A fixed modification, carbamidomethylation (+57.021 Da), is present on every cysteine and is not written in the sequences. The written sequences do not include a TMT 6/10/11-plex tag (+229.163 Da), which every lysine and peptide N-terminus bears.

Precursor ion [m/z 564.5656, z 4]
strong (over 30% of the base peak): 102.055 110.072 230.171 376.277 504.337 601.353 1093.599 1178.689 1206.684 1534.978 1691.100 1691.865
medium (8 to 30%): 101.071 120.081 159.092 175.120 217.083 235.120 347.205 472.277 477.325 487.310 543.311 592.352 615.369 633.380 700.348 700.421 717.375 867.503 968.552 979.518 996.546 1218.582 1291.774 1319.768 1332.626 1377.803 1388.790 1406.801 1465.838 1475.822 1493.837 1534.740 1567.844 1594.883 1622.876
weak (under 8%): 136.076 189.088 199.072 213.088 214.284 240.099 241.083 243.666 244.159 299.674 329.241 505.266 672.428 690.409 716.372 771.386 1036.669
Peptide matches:
#1 GQGAPAREPIISSEEQK 0.99
Mass error: +0.4 ppm
Cleavages seen: 12 of 16
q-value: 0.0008
Source protein: Cilia- and flagella-associated protein 298 (CFAP298, P57076)
Location: 224-240
Taxon: Homo sapiens
Neutral mass: 2254.233 Da
Order not shown by the fragments: G1-G3, P5-R7
Fragment matches:
376.277 → y1
1206.684 → b10
1178.689 → a10
230.171 → cleaved tag
504.337 → y2
102.055 → E immonium
1093.599 → b9
1319.768 → b11
996.546 → b8
472.277 → b3
487.310 → y2-NH3
1291.774 → a11
633.380 → y3
1388.790 → b12-H2O
543.311 → b4
1594.883 → a14
1475.822 → b13-H2O
1406.801 → b12
1465.838 → a13
1493.837 → b13
1622.876 → b14
979.518 → b8-NH3
101.071 → Q immonium
968.552 → a8
867.503 → b7
615.369 → y3-H2O
244.159 → y2-NH3^2

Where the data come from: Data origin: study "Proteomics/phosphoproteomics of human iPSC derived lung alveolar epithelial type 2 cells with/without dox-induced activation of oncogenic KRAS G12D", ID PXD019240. Source species: Homo sapiens. Sample details: strain: iPSC line with NKX2-1 GFP and SFTPC tdTomato reporters; material: iPSC-derived alveolar epithelial type 2 cells; genotype: doxycycline-inducible KRAS G12D in AAVS1; extract: whole proteome; tmt mix: doxycycline vs vehicle. Proteins were proteolysed with trypsin. Instrument for these spectra: Q Exactive HF-X. The software merged each recognised isotope cluster into one peak at charge 1.